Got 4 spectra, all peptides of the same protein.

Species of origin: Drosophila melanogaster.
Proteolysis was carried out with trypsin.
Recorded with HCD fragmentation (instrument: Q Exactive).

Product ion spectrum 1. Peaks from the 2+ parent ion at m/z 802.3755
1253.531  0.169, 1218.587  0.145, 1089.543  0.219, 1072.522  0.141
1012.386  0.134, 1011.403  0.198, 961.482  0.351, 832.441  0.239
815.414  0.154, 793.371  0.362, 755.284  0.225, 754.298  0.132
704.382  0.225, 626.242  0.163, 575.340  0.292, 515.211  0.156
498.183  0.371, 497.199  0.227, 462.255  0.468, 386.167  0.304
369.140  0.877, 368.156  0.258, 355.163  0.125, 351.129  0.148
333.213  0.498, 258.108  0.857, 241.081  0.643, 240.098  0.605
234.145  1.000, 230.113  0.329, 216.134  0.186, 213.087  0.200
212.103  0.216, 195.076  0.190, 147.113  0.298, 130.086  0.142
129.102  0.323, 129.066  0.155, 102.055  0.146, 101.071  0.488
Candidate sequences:
#1 QEQEQEQELEVSK (0.99)
Peaks accounted for: y2 (234.145), b3-NH3 (369.140), b2 (258.108), b2-NH3 (241.081), b2-H2O (240.098), y3 (333.213), a1 (101.071), y4 (462.255), b4-NH3 (498.183), prec-H2O(2+) (793.371), y8 (961.482), a2 (230.113), y1-H2O (129.102), b3 (386.167), y1 (147.113), y5 (575.340), b3-H2O (368.156), y7 (832.441), b4-H2O (497.199), b6-NH3 (755.284), y6 (704.382), y9 (1089.543), b8-H2O (1011.403), y2-H2O (216.134), b10-H2O (1253.531), b5-NH3 (626.242), b4 (515.211), y7-NH3 (815.414), imm. E (102.055), y10 (1218.587), y1-NH3 (130.086), y9-NH3 (1072.522), b8-NH3 (1012.386), b6-H2O (754.298)

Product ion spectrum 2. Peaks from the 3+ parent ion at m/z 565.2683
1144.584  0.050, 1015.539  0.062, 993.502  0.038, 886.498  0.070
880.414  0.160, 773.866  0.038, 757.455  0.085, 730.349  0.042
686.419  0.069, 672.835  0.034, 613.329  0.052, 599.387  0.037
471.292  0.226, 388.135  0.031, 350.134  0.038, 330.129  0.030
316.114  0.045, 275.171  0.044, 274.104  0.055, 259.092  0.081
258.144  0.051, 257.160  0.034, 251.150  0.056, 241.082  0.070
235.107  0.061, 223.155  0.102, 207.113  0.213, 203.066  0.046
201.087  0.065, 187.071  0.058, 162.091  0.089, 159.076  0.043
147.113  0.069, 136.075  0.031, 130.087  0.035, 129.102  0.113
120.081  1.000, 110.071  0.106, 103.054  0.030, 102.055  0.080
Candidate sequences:
#1 FSDAEEEEASKPVQK (0.99)
Peaks accounted for: imm. F (120.081), y4 (471.292), a2 (207.113), y1-H2O (129.102), y7 (757.455), int(EE) (259.092), imm. E (102.055), int(EE-H2O) (241.082), y8 (886.498), y1 (147.113), y6 (686.419), int(AE) (201.087), y9 (1015.539), b2 (235.107), int(DA) (187.071), int(SDA) (274.104), y2-NH3 (258.144), y10 (1144.584), int(SD) (203.066), int(DAE) (316.114), y2 (275.171), int(AS) (159.076), y13(2+) (730.349), y14(2+) (773.866), b3 (350.134), y5 (599.387), y1-NH3 (130.087), y2-H2O (257.160), y12(2+) (672.835), int(EEE) (388.135), int(AEE) (330.129)

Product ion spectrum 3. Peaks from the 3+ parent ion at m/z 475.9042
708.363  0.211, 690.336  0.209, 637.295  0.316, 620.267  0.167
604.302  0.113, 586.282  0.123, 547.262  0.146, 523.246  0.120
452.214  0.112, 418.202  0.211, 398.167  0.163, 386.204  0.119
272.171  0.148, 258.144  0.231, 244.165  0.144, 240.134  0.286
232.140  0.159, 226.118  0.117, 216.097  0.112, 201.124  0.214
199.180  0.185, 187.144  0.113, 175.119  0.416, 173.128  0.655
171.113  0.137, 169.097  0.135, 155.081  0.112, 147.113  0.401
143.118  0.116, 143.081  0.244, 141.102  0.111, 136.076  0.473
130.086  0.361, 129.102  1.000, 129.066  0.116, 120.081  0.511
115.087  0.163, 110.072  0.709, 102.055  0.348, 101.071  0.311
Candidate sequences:
#1 [Gln->pyro-Glu]-QKPDANVSQAEQK (0.99)
Peaks accounted for: y1-H2O (129.102), y1 (147.113), y1-NH3 (130.086), imm. E (102.055), b6 (637.295), imm. Q (101.071), b2 (240.134), y2-NH3 (258.144), y6 (690.336), b6-NH3 (620.267), int(PDAN) (398.167), b3(2+) (169.097), y5-NH3 (586.282), b5 (523.246), y3-H2O (386.204), b4 (452.214)

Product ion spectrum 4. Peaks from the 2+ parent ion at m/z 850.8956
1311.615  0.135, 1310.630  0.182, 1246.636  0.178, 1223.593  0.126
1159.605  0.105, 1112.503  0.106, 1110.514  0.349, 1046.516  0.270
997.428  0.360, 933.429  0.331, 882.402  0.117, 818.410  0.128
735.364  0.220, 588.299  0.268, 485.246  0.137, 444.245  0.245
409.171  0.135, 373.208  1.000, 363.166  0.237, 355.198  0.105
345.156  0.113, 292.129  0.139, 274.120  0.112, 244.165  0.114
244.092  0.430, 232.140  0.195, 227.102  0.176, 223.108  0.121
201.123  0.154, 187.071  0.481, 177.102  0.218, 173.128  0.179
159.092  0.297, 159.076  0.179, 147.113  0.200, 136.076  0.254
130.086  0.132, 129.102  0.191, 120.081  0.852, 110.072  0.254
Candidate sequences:
#1 GEGFSLLDM[Oxidation]FGSAPEK (0.99)
Peaks accounted for: y3 (373.208), imm. F (120.081), b2 (187.071), b3 (244.092), y9 (997.428), y10 (1110.514), y9-CH4SO (933.429), y10-CH4SO (1046.516), y6 (588.299), y4 (444.245), int(FGSA) (363.166), y7 (735.364), y1 (147.113), y1-H2O (129.102), y12 (1310.630), int(SL-CO) (173.128), a2 (159.076), y12-CH4SO (1246.636), int(PE) (227.102), int(SL) (201.123), int(GFS) (292.129), y1-NH3 (130.086), y11 (1223.593), y8 (882.402), int(GFS-H2O) (274.120), y3-H2O (355.198), y11-CH4SO (1159.605)

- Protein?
  Probable RNA-binding protein CG14230 (CG14230, Q9VWD4).

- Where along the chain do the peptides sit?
  QKPDANVSQAEQK (180-192), FSDAEEEEASKPVQK (230-244), GEGFSLLDMFGSAPEK (414-429), QEQEQEQELEVSK (481-493).

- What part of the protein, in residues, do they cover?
  10% coverage, from 57 of 580 residues.